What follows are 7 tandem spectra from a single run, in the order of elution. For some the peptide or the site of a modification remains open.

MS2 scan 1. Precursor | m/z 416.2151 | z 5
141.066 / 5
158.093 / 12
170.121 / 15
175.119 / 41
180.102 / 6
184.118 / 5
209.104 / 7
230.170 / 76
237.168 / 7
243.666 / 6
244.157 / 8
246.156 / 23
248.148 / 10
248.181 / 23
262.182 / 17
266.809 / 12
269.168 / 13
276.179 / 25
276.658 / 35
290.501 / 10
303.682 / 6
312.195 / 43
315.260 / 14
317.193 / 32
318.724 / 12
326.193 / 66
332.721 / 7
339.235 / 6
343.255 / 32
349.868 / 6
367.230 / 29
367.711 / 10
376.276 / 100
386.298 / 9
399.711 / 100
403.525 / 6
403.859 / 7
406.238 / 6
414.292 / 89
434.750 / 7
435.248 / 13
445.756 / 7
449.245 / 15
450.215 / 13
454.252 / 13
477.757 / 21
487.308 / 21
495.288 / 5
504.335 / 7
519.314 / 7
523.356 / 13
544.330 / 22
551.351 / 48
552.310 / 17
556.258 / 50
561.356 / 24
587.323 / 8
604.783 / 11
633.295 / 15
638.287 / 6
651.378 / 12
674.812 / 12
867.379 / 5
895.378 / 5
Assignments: 175.119 (y1 +R); 246.156 (y2 +A); 317.193 (y3 +A); 454.252 (y4 +H); 450.215 (y7^2 +RC[Carbamidomethyl]E); 556.258 (y9^2 +PD); 604.783 (y10^2 +P); 403.525 (y10^3); 633.295 (y11^2 +G); 343.255 (b1 +[TMT6plex]-I); 414.292 (b2 +A); 551.351 (b3 +H); 276.179 (b3^2); 332.721 (b4^2 +I); 406.238 (b5^2 +M[Oxidation]); 434.750 (b6^2 +G); 158.093 (y1-17); 315.260 (a1); 386.298 (a2); 523.356 (a3); 230.170 (intact tag); 403.859 (y10^3 iso1); 435.248 (b6^2 iso1)
Top candidate: [TMT6plex]-IAHIM[Oxidation]GPPDRC[Carbamidomethyl]EHAAR picked at isotope +1
Chance of being right: 99%

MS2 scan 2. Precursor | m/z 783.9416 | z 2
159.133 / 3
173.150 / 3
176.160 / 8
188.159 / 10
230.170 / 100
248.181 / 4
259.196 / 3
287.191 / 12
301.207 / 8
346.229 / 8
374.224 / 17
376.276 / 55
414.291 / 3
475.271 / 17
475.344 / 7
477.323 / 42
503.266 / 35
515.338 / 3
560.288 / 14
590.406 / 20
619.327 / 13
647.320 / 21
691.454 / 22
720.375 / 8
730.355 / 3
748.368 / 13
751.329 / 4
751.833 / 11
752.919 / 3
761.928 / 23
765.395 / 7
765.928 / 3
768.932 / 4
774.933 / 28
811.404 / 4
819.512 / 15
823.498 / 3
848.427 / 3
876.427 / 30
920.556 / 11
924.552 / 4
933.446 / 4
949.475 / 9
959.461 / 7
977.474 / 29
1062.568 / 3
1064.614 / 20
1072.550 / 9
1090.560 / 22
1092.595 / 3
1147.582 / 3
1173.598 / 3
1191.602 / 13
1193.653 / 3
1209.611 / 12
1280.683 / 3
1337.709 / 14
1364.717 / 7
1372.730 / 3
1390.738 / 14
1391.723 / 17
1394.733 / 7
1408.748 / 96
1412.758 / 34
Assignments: 376.276 (y1 +K[TMT6plex]); 477.323 (y2 +T); 590.406 (y3 +L); 691.454 (y4 +T); 819.512 (y5 +Q); 920.556 (y6 +T); 1064.614 (y8 +GS); 1193.653 (y9 +E); 1280.683 (y10 +S); 287.191 (b1 +[TMT6plex]-G); 374.224 (b2 +S); 503.266 (b3 +E); 560.288 (b4 +G); 647.320 (b5 +S); 748.368 (b6 +T); 876.427 (b7 +Q); 977.474 (b8 +T); 1090.560 (b9 +L); 1191.602 (b10 +T); 730.355 (b6-18); 959.461 (b8-18); 1072.550 (b9-18); 1173.598 (b10-18); 259.196 (a1); 346.229 (a2); 475.271 (a3); 619.327 (a5); 720.375 (a6); 848.427 (a7); 949.475 (a8); 1062.568 (a9); 774.933 (prec-18^2); 230.170 (intact tag)
Top candidate: [TMT6plex]-GSEGSTQTLTK[TMT6plex]
Chance of being right: 99%

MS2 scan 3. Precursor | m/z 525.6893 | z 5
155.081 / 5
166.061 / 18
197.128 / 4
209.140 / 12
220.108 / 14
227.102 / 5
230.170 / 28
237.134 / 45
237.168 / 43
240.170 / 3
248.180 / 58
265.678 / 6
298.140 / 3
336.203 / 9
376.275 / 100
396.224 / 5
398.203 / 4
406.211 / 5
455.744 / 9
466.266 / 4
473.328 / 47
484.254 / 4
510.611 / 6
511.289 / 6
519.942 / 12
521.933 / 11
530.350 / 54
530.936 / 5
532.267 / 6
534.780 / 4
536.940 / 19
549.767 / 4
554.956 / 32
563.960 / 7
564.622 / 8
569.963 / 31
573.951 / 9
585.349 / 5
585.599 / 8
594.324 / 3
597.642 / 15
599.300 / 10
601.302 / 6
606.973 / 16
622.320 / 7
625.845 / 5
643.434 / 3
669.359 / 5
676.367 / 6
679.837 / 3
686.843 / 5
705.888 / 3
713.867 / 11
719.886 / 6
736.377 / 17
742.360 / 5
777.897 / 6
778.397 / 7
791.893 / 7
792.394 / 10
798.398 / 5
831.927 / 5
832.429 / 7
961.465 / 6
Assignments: 376.275 (y1 +K[TMT6plex]); 473.328 (y2 +P); 237.168 (y2^2); 530.350 (y3 +G); 265.678 (y3^2); 643.434 (y4 +L); 455.744 (b6^2); 484.254 (b7^2 +G); 534.780 (b8^2 +T); 599.300 (b9^2 +E); 298.140 (PEA internal); 230.170 (intact tag)
Top candidate: [TMT6plex]-VHVSEEGTEPEAM[Oxidation]LQVLGPK[TMT6plex]
Chance of being right: 60%
Alternatives: none of these [40%]

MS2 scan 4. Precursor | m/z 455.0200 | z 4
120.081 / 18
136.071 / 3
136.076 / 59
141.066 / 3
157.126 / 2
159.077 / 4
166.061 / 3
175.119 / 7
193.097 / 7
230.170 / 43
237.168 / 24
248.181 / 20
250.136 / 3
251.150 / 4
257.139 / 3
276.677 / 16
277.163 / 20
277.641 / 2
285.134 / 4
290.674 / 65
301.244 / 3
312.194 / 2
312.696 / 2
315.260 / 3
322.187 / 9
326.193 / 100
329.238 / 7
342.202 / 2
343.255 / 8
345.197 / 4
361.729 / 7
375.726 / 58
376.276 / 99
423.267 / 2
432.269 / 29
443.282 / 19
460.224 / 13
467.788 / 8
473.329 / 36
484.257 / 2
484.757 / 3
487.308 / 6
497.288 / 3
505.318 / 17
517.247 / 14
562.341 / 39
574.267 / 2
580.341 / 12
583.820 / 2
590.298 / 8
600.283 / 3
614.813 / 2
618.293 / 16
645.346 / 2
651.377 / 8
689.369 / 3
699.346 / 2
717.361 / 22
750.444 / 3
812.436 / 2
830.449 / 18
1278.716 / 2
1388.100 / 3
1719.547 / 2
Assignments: 376.276 (y1 +K[TMT6plex]); 505.318 (y2 +E); 562.341 (y3 +G); 329.238 (b1 +[TMT6plex]-V); 443.282 (b2 +N); 580.341 (b3 +H); 290.674 (b3^2); 651.377 (b4 +A); 326.193 (b4^2); 750.444 (b5 +V); 375.726 (b5^2); 432.269 (b6^2 +L); 467.788 (b7^2 +A); 487.308 (y2-18); 423.267 (b6-18^2); 301.244 (a1); 136.076 (immonium Y); 230.170 (intact tag)
Top candidate: [TMT6plex]-VNHAVLAVGYGEK[TMT6plex] picked at isotope +2
Chance of being right: 99%

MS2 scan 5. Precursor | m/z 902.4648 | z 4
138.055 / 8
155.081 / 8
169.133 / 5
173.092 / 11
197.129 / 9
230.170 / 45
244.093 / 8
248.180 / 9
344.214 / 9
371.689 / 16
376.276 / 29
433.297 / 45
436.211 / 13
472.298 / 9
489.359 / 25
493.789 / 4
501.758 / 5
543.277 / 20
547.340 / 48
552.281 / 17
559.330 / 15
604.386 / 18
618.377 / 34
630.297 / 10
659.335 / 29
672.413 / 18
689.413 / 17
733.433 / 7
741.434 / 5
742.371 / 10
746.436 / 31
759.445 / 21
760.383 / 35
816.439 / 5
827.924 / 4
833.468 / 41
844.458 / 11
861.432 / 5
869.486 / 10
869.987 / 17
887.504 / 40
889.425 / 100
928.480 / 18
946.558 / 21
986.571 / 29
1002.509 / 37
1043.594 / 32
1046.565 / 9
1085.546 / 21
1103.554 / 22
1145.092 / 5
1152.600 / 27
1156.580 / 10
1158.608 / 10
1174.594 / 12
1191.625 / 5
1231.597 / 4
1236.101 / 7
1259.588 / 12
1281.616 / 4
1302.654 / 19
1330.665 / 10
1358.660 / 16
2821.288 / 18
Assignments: 376.276 (y1 +K[TMT6plex]); 433.297 (y2 +G); 547.340 (y3 +N); 618.377 (y4 +A); 689.413 (y5 +A); 746.436 (y6 +G); 833.468 (y7 +S); 946.558 (y8 +L); 1046.565 (y17^2); 1152.600 (y19^2 +PD); 344.214 (b1 +[TMT6plex]-N); 659.335 (b3 +WE); 760.383 (b4 +T); 889.425 (b5 +E); 1002.509 (b6 +I); 1103.554 (b7 +T); 1174.594 (b8 +A); 1302.654 (b9 +Q); 1330.665 (b20^2); 816.439 (y7-17); 742.371 (b4-18); 1085.546 (b7-18); 1156.580 (b8-18); 861.432 (a5); 155.081 (TA-18 internal); 173.092 (TA internal); 244.093 (EN internal); 230.170 (intact tag)
Top candidate: [TMT6plex]-NWETEITAQPDGGK[TMT6plex]TENC[Carbamidomethyl]AVLSGAANGK[TMT6plex] picked at isotope +1
Chance of being right: 95%

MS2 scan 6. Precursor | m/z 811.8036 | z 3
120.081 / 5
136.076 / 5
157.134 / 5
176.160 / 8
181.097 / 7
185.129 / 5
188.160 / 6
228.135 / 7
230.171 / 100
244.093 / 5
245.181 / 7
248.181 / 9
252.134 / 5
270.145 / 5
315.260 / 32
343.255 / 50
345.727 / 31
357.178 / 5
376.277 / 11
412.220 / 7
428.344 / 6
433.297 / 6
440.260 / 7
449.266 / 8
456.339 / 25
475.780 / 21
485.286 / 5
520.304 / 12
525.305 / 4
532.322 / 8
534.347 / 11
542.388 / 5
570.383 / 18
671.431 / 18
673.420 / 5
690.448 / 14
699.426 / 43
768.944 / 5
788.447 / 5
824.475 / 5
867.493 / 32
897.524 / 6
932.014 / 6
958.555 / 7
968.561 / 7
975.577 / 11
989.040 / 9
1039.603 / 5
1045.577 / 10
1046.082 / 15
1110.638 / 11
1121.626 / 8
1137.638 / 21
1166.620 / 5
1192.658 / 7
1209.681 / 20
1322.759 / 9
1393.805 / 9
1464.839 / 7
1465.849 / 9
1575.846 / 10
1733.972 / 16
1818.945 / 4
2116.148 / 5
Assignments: 376.277 (y1 +K[TMT6plex]); 433.297 (y2 +G); 534.347 (y3 +T); 690.448 (y4 +R); 345.727 (y4^2); 975.577 (y7 +GLD); 1209.681 (y9 +AY); 1322.759 (y10 +I); 1393.805 (y11 +A); 1464.839 (y12 +A); 1733.972 (y15 +PTA); 867.493 (y15^2); 932.014 (y16^2 +E); 989.040 (y17^2 +N); 1045.577 (y18^2 +I); 343.255 (b1 +[TMT6plex]-I); 456.339 (b2 +I); 570.383 (b3 +N); 699.426 (b4 +E); 897.524 (b6 +PT); 968.561 (b7 +A); 1039.603 (b8 +A); 1110.638 (b9 +A); 673.420 (y4-17); 788.447 (y5-17); 958.555 (y7-17); 1121.626 (y8-17); 1192.658 (y9-17); 315.260 (a1); 428.344 (a2); 542.388 (a3); 671.431 (a4); 157.134 (AI-28 internal); 185.129 (AI internal); 228.135 (IN internal); 244.093 (NE internal); 252.134 (PTA-18 internal); 270.145 (PTA internal); 357.178 (INE internal); 412.220 (PTAAA internal); 525.305 (PTAAAI internal); 136.076 (immonium Y); 230.171 (intact tag); 1046.082 (y18^2 iso1); 1465.849 (y12 iso1)
Top candidate: [TMT6plex]-IINEPTAAAIAYGLDRTGK[TMT6plex] picked at isotope +1
Chance of being right: 99%

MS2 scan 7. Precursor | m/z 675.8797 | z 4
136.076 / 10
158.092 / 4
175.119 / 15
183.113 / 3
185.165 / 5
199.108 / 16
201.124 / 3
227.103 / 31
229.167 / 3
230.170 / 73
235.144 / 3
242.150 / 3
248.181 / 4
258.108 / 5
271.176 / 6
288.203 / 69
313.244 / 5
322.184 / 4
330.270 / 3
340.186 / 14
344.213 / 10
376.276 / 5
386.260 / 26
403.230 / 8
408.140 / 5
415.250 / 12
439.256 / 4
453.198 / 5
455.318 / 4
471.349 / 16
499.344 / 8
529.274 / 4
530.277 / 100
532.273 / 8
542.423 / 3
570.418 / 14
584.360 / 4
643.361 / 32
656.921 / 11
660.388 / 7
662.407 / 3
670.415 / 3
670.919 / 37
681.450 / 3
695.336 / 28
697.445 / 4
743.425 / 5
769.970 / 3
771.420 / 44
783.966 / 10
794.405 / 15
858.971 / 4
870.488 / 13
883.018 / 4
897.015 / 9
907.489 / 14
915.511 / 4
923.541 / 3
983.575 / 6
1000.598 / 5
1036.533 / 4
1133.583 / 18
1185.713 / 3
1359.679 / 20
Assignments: 175.119 (y1 +R); 288.203 (y2 +L); 403.230 (y3 +D); 532.273 (y4 +E); 695.336 (y5 +Y); 794.405 (y6 +V); 907.489 (y7 +L); 1036.533 (y8 +E); 1133.583 (y9 +P); 1359.679 (y11 +PE); 858.971 (y12^2 +K[TMT6plex]); 915.511 (y13^2 +L); 344.213 (b1 +[TMT6plex]-N); 415.250 (b2 +A); 530.277 (b3 +D); 643.361 (b4 +L); 771.420 (b5 +Q); 870.488 (b6 +V); 983.575 (b7 +L); 670.919 (b8^2 +K[TMT6plex]); 783.966 (b10^2 +PE); 897.015 (b12^2 +PE); 158.092 (y1-17); 271.176 (y2-17); 662.407 (b8-17^2); 743.425 (a5); 199.108 (PE-28 internal); 227.103 (PE internal); 242.150 (LQ internal); 340.186 (PEL internal); 408.140 (YED internal); 439.256 (PELV internal); 453.198 (PEPE internal); 455.318 (K[TMT6plex]P internal); 471.349 (LK[TMT6plex] internal); 570.418 (VLK[TMT6plex] internal); 584.360 (K[TMT6plex]PE internal); 697.445 (LK[TMT6plex]PE internal); 136.076 (immonium Y); 230.170 (intact tag)
Top candidate: [TMT6plex]-NADLQVLK[TMT6plex]PEPELVYEDLR picked at isotope +1
Chance of being right: 99%

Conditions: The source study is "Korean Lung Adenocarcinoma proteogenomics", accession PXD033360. The biological source of the sample is Homo sapiens. Conditions of this sample: material: lung tissue; clinical group: never-smoker lung adenocarcinoma without EGFR or ALK alteration; extract: tryptic peptides, high-pH reversed-phase fraction, global proteome; fraction: 10. enzyme=trypsin. The measurements used Q Exactive as the mass spectrometer and HCD for fragmentation.